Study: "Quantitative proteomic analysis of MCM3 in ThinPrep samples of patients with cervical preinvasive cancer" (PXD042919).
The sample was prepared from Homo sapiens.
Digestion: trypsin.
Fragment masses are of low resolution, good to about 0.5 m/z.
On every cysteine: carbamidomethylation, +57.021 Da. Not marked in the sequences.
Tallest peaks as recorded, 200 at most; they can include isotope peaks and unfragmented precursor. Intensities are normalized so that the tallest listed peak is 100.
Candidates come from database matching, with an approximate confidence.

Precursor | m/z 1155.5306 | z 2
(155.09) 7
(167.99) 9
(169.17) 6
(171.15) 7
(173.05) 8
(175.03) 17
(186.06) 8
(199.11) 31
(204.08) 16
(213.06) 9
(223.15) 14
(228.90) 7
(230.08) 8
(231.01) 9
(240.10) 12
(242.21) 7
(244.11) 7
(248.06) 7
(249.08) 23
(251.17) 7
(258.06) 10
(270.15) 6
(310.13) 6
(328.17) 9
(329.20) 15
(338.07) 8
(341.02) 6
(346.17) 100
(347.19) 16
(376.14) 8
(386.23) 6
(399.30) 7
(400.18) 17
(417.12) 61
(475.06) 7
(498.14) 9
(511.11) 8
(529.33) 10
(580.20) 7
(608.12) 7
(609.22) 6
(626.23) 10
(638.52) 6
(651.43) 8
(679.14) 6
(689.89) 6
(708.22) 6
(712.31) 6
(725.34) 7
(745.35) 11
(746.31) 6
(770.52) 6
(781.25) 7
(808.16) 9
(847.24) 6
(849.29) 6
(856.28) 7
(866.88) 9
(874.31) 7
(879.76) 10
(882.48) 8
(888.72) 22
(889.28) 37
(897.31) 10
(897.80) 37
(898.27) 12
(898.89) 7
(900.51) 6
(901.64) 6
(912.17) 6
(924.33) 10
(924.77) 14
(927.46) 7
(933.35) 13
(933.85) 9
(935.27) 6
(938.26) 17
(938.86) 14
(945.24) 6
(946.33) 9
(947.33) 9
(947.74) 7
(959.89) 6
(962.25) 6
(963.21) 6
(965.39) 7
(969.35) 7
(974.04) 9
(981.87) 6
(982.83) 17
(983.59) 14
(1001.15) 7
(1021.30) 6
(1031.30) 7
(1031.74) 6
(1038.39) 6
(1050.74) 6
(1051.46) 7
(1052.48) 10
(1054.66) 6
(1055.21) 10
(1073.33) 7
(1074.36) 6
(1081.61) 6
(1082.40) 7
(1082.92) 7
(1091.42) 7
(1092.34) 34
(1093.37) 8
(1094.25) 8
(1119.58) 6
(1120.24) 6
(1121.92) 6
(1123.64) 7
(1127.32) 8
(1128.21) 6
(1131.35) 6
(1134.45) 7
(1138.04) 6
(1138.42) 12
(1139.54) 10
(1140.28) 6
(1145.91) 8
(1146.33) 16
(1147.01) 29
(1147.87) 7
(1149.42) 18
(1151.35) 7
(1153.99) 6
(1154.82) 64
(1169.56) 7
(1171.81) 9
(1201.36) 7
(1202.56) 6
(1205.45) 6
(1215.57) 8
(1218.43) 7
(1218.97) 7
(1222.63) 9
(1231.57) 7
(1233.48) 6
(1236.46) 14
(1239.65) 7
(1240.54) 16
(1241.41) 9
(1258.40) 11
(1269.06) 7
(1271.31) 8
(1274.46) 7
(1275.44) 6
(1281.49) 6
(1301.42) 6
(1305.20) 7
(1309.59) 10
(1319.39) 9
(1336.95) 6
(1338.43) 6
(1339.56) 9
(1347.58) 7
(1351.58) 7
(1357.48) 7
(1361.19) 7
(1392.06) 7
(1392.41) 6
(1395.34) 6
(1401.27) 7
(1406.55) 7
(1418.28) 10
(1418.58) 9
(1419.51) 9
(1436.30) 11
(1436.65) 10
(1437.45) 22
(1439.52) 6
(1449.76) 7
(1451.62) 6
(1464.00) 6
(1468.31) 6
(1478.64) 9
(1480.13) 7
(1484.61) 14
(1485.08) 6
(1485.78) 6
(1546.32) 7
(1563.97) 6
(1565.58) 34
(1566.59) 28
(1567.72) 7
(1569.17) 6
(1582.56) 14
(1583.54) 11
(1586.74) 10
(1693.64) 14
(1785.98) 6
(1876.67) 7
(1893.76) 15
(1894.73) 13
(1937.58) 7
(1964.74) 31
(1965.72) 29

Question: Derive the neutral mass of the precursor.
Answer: Neutral mass = 2 × (m/z − 1.00728) = 2309.047 Da.

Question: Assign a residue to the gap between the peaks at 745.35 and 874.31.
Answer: Observed difference: 128.96. Matching residue: glutamate (E). Residue mass: 129.04.

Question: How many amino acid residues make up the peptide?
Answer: Residue count: 21.

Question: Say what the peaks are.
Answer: y3 at 346.17, y4 at 417.12, b16 2+ at 897.80, b9 at 1092.34, b14 at 1565.58, b18 at 1964.74, b18 13C at 1965.72, b14 13C at 1566.59, y2 at 249.08, b10 at 1149.42, prec-H2O 2+ at 1146.33, b17 at 1893.76, y14 at 1484.61, a2 at 223.15, b15 at 1693.64, b11 at 1236.46, b17 13C at 1894.73, y7 at 745.35, b13 at 1436.65, b5 at 626.23, y3-H2O at 328.17, b12-H2O at 1319.39, b13-H2O at 1418.58, y2-H2O at 231.01, b8-NH3 at 946.33, b17 2+ at 947.33, b4 at 498.14, b3 at 338.07, b9 13C at 1093.37, y8 at 874.31, b5-H2O at 608.12, b11-H2O at 1218.43, y13 at 1347.58, b6 at 725.34, b2 at 251.17, b17-NH3 at 1876.67, b8-H2O at 945.24, b6-NH3 at 708.22, a8 at 935.27, y7 13C at 746.31, a3 at 310.13, b10-H2O at 1131.35

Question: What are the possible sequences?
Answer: {"SYSCQVTHEGSTVEKTVAPTE": 0.99}

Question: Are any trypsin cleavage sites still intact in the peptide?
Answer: Missed cleavage count: 1; located after K15.

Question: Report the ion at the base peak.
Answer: It is y3 at m/z 346.17: the last 3 residues (PTE), charge 1+.

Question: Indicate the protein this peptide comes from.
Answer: Immunoglobulin lambda-1 light chain (P0DOX8), residues 194 to 214 (not unique: other genes encoding it, 4).